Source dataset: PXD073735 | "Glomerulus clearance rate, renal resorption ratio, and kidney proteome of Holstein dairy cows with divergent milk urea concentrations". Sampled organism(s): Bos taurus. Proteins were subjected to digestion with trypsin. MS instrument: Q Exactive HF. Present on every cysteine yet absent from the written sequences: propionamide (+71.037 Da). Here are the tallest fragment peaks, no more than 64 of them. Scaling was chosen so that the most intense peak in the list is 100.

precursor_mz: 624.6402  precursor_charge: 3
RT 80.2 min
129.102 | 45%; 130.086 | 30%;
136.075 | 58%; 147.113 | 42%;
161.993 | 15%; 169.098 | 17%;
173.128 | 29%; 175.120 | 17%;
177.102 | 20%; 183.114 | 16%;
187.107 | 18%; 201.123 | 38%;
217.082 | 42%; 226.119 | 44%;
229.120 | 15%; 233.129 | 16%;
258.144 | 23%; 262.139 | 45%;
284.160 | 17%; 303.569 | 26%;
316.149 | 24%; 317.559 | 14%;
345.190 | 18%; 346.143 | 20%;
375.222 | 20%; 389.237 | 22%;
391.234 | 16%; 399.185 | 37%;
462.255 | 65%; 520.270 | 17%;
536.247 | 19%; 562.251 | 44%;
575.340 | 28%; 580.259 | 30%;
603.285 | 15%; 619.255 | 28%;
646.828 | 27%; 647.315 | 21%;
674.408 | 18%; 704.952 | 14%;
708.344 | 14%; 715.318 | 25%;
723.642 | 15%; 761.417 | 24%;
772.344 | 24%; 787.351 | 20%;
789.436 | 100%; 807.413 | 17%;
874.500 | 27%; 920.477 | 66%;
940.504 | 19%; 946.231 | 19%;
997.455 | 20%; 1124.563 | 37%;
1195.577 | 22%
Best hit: TDVTYPAGFMDVISIDK
Confidence: secure
Modified residues: none; Share of listed intensity explained: 65%; Cleavages seen: 12 of 16; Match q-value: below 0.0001; Protein match: 40S ribosomal protein S4 (RPS4Y1, A2VE06); Protein positions: 78-94; Taxon: Bos taurus
Matched peaks: {"y1": 147.113, "y2": 262.139, "y3": 375.222, "y4": 462.255, "y5": 575.340, "y6": 674.408, "y7": 789.436, "y8": 920.477, "y10": 1124.563, "y12++": 646.828, "b2": 217.082, "b3": 316.149, "b5": 580.259, "y1-H2O": 129.102, "y1-NH3": 130.086, "b4-H2O": 399.185, "b5-H2O": 562.251, "b8-H2O": 787.351, "internal PA": 169.098, "internal VT-CO": 173.128, "internal VT-H2O": 183.114, "internal VT": 201.123, "internal PAG": 226.119, "internal ID": 229.120, "internal MDV": 346.143, "internal PAGFMD": 619.255, "immonium Y": 136.075}